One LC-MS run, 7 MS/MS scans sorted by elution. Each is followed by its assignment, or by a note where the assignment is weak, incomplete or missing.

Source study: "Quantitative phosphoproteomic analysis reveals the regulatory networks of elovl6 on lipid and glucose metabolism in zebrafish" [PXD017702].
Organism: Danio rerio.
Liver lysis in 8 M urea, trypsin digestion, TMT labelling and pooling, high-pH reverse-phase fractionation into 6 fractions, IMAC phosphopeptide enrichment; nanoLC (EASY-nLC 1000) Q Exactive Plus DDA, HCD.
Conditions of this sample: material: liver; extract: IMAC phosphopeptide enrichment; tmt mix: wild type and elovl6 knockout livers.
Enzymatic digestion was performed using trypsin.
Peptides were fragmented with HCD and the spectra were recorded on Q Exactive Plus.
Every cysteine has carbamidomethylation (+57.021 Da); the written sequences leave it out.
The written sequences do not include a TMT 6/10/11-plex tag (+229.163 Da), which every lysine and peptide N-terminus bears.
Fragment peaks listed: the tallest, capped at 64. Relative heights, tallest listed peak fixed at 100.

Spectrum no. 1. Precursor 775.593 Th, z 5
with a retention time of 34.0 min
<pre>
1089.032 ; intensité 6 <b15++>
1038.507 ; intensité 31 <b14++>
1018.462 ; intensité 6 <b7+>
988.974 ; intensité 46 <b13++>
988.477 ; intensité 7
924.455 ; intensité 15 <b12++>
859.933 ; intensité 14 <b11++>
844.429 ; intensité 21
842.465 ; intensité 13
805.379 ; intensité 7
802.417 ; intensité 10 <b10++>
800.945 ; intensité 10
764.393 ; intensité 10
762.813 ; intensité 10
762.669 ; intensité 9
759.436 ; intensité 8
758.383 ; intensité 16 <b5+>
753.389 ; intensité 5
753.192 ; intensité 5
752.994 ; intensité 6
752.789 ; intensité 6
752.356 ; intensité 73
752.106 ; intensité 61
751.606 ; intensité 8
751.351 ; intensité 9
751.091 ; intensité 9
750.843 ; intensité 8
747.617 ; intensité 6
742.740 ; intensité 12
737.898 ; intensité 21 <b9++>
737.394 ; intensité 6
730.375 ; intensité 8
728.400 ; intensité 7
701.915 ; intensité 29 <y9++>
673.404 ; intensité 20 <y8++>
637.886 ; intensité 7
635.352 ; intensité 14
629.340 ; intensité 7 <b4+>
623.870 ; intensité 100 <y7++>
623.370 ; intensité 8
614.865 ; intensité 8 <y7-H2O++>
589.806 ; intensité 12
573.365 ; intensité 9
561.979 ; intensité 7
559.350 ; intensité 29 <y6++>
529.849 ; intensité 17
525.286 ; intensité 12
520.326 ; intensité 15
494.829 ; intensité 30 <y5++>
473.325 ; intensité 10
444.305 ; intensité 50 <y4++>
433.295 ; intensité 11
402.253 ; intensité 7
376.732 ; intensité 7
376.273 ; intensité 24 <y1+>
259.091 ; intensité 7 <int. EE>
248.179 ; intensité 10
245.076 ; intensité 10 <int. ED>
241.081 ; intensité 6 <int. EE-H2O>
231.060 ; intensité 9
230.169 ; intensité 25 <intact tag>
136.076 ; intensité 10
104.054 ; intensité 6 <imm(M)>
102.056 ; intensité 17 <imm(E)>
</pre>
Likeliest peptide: QAAEEMEVKEDEEVTT[Phospho]NGVEETPGKK
Posterior probability: 75%
Could also be: QAAEEMEVKEDEEVT[Phospho]TNGVEETPGKK (prob. 25%)
Positional isomers that this scan does not fully resolve.
Taxon: Danio rerio

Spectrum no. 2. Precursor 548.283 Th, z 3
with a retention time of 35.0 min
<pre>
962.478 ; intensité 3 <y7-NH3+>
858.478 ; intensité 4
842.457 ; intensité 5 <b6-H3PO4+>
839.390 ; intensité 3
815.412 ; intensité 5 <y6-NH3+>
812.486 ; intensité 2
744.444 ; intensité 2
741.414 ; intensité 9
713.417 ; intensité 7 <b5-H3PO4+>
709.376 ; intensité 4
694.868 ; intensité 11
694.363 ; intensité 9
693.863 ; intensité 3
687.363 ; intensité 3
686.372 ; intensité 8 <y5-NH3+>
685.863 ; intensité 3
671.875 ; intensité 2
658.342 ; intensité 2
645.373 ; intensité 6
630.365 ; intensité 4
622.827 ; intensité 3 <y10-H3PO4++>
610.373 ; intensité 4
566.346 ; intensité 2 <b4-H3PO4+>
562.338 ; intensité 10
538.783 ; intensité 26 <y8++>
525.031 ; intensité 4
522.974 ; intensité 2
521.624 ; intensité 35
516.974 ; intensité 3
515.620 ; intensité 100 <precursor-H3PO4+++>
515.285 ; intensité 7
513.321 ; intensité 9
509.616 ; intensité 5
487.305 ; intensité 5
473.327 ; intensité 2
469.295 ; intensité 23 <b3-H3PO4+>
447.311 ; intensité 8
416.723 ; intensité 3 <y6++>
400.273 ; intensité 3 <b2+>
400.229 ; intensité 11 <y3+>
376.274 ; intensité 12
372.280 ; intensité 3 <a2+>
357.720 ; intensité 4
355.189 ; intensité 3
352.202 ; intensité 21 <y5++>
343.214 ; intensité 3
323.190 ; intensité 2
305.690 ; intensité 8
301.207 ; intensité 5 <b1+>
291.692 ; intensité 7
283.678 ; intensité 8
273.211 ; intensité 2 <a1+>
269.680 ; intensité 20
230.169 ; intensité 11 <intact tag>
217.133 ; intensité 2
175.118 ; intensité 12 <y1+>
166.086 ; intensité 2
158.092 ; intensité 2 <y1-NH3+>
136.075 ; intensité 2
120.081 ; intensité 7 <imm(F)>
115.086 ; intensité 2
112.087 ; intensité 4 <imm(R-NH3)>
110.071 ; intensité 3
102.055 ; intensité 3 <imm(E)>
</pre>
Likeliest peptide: AVS[Phospho]PFEFRPQR
Posterior probability: 99%
Could also be: none found
Calculated monoisotopic mass: 1641.8231 Da | Cleavages seen: 7 of 10 | Taxon: Danio rerio

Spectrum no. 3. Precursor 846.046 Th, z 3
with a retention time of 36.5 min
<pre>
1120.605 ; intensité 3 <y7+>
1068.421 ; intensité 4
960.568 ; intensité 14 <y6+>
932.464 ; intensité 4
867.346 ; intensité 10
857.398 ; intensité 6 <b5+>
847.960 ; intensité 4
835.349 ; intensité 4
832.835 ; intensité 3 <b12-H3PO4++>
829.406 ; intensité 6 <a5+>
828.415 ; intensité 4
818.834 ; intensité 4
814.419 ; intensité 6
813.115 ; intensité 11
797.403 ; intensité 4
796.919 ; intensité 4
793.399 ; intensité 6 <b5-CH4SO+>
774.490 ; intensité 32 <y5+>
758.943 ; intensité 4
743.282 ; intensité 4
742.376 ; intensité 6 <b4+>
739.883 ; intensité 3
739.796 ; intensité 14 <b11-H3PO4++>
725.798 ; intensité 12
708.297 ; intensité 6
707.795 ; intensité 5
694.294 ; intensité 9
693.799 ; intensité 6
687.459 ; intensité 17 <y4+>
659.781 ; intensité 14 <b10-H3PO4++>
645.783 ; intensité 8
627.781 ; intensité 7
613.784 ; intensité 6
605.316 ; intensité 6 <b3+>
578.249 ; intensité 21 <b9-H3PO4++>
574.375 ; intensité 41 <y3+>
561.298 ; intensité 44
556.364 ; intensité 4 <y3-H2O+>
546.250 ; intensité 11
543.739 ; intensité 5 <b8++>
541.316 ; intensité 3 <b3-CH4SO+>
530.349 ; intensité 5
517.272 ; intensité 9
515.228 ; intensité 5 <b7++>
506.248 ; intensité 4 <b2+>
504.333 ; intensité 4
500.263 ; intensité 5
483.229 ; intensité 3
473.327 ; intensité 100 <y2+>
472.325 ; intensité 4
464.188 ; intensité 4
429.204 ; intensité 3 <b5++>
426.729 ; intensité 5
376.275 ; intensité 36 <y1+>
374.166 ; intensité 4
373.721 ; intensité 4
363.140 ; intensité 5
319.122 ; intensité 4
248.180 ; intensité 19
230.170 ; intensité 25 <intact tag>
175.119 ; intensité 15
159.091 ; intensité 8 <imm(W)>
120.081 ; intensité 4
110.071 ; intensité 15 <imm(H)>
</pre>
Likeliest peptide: M[Oxidation]EVHDGDGS[Phospho]YCWSITPK
Posterior probability: 99%
Could also be: none found
Calculated monoisotopic mass: 2535.1217 Da | Cleavages seen: 13 of 16 | Taxon: Danio rerio

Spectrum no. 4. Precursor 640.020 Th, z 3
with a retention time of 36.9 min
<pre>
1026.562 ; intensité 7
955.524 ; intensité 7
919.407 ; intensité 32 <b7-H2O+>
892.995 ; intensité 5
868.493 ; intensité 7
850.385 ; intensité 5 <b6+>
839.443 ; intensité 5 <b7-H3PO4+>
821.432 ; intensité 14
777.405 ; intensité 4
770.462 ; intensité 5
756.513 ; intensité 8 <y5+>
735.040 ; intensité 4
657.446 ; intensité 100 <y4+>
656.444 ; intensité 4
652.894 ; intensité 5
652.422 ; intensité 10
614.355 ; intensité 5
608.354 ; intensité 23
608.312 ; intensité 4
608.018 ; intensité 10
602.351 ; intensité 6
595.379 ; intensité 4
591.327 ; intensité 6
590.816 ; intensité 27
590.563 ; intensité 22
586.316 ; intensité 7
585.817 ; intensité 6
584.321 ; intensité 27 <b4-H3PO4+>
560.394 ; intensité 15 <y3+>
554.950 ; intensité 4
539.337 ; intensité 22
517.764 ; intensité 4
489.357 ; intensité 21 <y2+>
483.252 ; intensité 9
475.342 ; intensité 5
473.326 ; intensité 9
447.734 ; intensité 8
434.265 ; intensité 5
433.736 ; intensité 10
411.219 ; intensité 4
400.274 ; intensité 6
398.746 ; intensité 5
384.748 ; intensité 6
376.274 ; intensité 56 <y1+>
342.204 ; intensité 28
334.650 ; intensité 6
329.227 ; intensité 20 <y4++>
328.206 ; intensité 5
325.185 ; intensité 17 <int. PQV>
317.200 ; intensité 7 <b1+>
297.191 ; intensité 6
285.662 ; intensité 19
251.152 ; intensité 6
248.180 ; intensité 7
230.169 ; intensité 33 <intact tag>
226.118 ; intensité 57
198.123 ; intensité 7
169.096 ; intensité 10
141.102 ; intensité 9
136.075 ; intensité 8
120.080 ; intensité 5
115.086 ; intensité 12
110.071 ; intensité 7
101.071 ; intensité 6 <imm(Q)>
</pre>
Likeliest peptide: SPTS[Phospho]PASPQVPALK
Posterior probability: 85%
Could also be: SPT[Phospho]SPASPQVPALK (prob. 10%)
Positional isomers that this scan does not fully resolve.
Calculated monoisotopic mass: 1917.0378 Da | Cleavages seen: 7 of 13 | Taxon: Danio rerio

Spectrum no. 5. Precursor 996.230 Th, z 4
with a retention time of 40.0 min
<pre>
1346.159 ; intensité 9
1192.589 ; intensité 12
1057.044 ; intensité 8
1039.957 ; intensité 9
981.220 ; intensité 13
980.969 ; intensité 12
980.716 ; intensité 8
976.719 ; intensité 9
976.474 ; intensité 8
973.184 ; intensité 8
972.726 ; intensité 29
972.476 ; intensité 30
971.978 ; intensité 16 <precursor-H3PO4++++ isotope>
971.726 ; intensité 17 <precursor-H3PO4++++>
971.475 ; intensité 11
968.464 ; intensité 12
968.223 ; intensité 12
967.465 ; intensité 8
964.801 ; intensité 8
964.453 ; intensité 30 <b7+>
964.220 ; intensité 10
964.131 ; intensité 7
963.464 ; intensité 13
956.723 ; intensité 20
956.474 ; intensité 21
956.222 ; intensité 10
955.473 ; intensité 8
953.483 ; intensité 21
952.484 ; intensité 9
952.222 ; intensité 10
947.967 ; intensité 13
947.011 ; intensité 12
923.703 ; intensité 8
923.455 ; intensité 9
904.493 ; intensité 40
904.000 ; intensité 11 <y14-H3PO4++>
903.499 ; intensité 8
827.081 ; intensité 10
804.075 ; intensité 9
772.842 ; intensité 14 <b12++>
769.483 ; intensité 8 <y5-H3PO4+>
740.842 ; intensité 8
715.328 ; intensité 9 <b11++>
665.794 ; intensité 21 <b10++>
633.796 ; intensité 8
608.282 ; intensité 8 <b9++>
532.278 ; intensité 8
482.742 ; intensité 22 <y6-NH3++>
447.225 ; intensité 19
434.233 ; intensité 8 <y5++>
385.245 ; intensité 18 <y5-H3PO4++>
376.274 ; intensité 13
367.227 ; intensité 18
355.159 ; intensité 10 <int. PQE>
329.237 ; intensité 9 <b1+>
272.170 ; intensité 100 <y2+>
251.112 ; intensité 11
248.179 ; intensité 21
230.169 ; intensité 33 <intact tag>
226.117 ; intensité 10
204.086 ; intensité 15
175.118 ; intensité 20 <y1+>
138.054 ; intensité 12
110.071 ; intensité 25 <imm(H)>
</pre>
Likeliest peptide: VEM[Oxidation]GTSNHNDVDM[Oxidation]SWIPQETLNQINKAS[Phospho]PR
Posterior probability: 90%
Could also be: none found
Calculated monoisotopic mass: 3980.8804 Da | Cleavages seen: 9 of 29 | Taxon: Danio rerio

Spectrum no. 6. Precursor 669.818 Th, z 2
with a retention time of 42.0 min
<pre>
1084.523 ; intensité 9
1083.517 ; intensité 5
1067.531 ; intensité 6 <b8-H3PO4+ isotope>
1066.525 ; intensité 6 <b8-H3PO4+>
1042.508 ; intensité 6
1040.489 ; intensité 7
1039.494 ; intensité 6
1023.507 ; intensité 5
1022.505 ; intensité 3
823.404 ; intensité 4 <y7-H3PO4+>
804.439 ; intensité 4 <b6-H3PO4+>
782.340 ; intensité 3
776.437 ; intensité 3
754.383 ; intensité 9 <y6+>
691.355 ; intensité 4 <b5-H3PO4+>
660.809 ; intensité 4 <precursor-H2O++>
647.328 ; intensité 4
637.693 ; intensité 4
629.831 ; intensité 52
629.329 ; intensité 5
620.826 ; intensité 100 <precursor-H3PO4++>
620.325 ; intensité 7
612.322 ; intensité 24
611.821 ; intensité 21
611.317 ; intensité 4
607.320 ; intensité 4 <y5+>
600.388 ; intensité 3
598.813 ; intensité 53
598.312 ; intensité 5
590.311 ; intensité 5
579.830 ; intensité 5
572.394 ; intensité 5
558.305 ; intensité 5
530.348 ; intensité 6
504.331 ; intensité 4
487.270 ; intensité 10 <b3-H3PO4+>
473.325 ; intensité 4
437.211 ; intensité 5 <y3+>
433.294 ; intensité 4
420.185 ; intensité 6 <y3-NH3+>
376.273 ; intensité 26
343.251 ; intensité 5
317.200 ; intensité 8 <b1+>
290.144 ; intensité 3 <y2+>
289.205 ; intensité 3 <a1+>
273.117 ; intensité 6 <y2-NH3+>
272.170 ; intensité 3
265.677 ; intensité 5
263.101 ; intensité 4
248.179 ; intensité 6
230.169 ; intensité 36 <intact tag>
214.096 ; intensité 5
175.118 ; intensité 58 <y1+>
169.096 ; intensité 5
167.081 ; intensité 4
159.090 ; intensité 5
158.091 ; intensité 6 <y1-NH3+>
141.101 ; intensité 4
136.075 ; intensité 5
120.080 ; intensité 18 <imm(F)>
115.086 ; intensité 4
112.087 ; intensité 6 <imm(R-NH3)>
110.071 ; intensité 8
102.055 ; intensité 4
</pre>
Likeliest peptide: STS[Phospho]FGIFDR
Posterior probability: 80%
Could also be: ST[Phospho]SFGIFDR (prob. 20%)
Positional isomers that this scan does not fully resolve.
Taxon: Danio rerio

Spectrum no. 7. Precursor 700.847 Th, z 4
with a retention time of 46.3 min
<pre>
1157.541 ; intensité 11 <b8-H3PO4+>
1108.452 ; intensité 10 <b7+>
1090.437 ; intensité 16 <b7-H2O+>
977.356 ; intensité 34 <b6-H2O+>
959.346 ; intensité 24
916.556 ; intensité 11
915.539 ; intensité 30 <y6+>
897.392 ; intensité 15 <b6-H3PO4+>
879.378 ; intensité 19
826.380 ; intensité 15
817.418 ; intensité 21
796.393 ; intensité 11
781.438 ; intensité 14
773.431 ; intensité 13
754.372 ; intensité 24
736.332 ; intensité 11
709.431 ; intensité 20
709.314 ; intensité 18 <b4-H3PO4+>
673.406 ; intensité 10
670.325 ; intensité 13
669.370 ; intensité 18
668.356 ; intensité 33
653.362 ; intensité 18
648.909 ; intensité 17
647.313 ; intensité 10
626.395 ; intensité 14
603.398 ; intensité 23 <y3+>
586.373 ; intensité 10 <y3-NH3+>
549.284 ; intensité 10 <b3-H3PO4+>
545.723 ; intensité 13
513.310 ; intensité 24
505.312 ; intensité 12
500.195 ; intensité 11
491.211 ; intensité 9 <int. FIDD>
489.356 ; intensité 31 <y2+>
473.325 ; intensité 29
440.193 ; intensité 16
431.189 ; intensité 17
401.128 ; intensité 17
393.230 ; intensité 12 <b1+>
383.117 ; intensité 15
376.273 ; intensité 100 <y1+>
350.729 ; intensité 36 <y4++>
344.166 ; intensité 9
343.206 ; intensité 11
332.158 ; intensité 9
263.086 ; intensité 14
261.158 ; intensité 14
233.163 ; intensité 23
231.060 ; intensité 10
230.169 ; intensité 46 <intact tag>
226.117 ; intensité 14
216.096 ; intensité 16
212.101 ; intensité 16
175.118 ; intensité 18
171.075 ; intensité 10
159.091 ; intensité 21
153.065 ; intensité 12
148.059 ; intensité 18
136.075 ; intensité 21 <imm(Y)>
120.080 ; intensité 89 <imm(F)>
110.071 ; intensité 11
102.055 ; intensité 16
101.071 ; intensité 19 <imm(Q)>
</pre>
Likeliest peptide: YSS[Phospho]CSTIFIDDSTVSQPNLK
Posterior probability: 45%
Could also be: YS[Phospho]SCSTIFIDDSTVSQPNLK (prob. 30%); YSSCS[Phospho]TIFIDDSTVSQPNLK (prob. 10%); YSSCS[Phospho]TIFLDDSTVSQPNLK (prob. 10%)